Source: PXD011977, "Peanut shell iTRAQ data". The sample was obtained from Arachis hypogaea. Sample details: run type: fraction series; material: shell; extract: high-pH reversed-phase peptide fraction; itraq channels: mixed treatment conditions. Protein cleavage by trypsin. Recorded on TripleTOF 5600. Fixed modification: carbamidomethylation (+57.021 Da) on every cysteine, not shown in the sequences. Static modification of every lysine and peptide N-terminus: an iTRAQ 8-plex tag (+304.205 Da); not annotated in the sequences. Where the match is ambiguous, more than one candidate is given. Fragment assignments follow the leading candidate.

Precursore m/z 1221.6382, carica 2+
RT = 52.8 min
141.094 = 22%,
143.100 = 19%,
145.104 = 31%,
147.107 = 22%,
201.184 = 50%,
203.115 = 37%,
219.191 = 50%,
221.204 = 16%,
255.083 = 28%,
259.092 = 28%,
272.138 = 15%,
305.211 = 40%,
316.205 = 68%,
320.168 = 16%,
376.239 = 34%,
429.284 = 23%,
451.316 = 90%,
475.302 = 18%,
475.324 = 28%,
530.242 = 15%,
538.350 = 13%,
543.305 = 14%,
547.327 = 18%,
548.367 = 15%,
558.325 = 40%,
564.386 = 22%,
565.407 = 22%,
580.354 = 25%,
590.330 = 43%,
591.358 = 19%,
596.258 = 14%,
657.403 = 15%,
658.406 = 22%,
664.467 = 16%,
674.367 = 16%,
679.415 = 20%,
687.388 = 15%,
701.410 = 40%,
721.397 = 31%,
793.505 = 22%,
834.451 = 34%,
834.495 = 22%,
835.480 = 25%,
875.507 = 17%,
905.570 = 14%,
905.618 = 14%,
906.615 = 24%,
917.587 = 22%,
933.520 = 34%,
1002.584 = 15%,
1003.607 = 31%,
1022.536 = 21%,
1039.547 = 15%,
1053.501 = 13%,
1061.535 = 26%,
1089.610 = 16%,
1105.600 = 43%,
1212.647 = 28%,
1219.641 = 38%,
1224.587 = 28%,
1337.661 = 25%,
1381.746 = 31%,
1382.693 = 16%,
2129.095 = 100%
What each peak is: 451.316 [y_1 +K], 538.350 [y_2 +S], 701.410 [y_3 +Y], 1061.535 [y_7], 1224.587 [y_8 +Y], 1337.661 [y_9 +I], 475.324 [b_2 +AV], 721.397 [b_4 +DM], 933.520 [b_6 +LV], 1105.600 [b_8 +GD], 1381.746 [b_10 +IY], 1212.647 [precursor-H2O²⁺], 305.211 [intact tag]
Top candidate: AVDMLVGDIYGGMDYSK
Conf.: almost certain, 99%
Mass error: +7.6 ppm
Share of listed intensity explained: 26%
Cleavages seen: 9 of 16
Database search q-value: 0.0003